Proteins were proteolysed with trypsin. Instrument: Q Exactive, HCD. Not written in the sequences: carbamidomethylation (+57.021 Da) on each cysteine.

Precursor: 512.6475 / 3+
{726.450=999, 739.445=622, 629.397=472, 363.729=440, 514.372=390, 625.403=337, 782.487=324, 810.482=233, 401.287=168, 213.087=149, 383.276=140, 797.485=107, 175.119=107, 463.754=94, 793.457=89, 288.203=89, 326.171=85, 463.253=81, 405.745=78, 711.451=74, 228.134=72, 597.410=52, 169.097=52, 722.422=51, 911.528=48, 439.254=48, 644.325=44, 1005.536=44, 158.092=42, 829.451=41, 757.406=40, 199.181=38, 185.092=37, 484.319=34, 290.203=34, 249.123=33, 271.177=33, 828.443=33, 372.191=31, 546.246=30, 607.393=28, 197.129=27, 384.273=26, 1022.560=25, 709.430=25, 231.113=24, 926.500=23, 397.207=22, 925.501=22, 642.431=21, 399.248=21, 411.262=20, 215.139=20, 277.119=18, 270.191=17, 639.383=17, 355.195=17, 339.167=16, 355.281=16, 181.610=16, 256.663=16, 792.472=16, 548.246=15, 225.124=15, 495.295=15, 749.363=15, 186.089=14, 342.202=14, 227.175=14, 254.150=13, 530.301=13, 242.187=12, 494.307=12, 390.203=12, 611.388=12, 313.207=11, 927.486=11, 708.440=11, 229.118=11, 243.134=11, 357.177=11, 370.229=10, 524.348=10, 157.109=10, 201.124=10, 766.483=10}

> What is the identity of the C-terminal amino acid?
Residue: arginine (R).

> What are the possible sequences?
  RLIELNAPDIIIR (near certain)

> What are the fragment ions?
175.119 y1+; 288.203 y2+; 401.287 y3+; 514.372 y4+; 629.397 y5+; 726.450 y6+; 363.729 y6++; 797.485 y7+; 399.248 y7++; 911.528 y8+; 270.191 b2+; 383.276 b3+; 256.663 b4++; 625.403 b5+; 313.207 b5++; 739.445 b6+; 370.229 b6++; 810.482 b7+; 405.745 b7++; 1022.560 b9+; 157.109 y1-H2O+; 158.092 y1-NH3+; 271.177 y2-NH3+; 611.388 y5-H2O+; 708.440 y6-H2O+; 709.430 y6-NH3+; 494.307 b4-H2O+; 495.295 b4-NH3+; 607.393 b5-H2O+; 722.422 b6-NH3+; 792.472 b7-H2O+; 793.457 b7-NH3+; 1005.536 b9-NH3+; 355.281 a3+; 597.410 a5+; 711.451 a6+; 782.487 a7+; 169.097 internal AP; 185.092 internal PD-CO; 186.089 internal NA; 199.181 internal LI-CO; 201.124 internal DI-CO; 213.087 internal PD; 215.139 internal IE-CO; 225.124 internal IE-H2O; 227.175 internal LI; 228.134 internal LN; 229.118 internal DI; 243.134 internal IE; 326.171 internal PDI; 339.167 internal ELN-H2O; 342.202 internal DII; 357.177 internal ELN; 397.207 internal APDI; 439.254 internal PDII

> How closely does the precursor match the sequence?
m/z (calc) = 512.6471; error = +0.8 ppm.

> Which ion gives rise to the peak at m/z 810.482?
What appears at m/z 810.482 is b7+, namely the first 7 residues (RLIELNA), charge 1+.

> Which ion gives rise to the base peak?
m/z 726.450 represents y6+, namely the last 6 residues (PDIIIR), charge 1+.

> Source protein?
DNA-directed RNA polymerase subunit beta' (rpoC, O67763), residues 412 to 424.